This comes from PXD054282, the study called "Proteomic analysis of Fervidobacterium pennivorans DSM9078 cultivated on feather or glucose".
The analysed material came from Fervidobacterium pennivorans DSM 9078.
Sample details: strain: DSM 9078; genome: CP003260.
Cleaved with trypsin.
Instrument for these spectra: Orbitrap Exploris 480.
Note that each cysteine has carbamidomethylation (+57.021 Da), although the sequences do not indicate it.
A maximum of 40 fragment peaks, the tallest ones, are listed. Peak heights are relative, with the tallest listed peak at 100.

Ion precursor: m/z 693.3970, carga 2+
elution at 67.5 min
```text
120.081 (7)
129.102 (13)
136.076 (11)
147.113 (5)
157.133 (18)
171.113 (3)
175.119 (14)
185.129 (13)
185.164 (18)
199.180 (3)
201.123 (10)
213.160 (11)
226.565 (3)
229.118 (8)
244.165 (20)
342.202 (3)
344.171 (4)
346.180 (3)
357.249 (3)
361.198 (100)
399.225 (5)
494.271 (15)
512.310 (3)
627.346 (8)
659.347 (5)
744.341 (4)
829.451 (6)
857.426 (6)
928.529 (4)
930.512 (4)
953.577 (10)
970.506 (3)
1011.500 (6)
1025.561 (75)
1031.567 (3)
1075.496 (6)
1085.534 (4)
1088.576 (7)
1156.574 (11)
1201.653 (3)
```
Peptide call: AILGTSNCVLLPK
Conf.: tentative
Could also be: AILGTSNCVLIPK, tentative
The sequence fits with Ile and with Leu.
Precursor neutral mass: 1384.779 Da
Assigned peaks, taking the likeliest candidate:
```text
120.081 (7) <unknown>
129.102 (13) <y1-H2O>
136.076 (11) <unknown>
147.113 (5) <y1>
157.133 (18) <a2>
171.113 (3) <unknown>
175.119 (14) <unknown>
185.129 (13) <b2>
185.164 (18) <unknown>
199.180 (3) <unknown>
201.123 (10) <unknown>
213.160 (11) <unknown>
226.565 (3) <unknown>
229.118 (8) <unknown>
244.165 (20) <y2>
342.202 (3) <unknown>
344.171 (4) <unknown>
346.180 (3) <unknown>
357.249 (3) <y3>
361.198 (100) <unknown>
399.225 (5) <unknown>
494.271 (15) <unknown>
512.310 (3) <unknown>
627.346 (8) <unknown>
659.347 (5) <unknown>
744.341 (4) <unknown>
829.451 (6) <unknown>
857.426 (6) <unknown>
928.529 (4) <unknown>
930.512 (4) <y8>
953.577 (10) <unknown>
970.506 (3) <unknown>
1011.500 (6) <unknown>
1025.561 (75) <unknown>
1031.567 (3) <y9>
1075.496 (6) <unknown>
1085.534 (4) <unknown>
1088.576 (7) <y10>
1156.574 (11) <unknown>
1201.653 (3) <y11>
```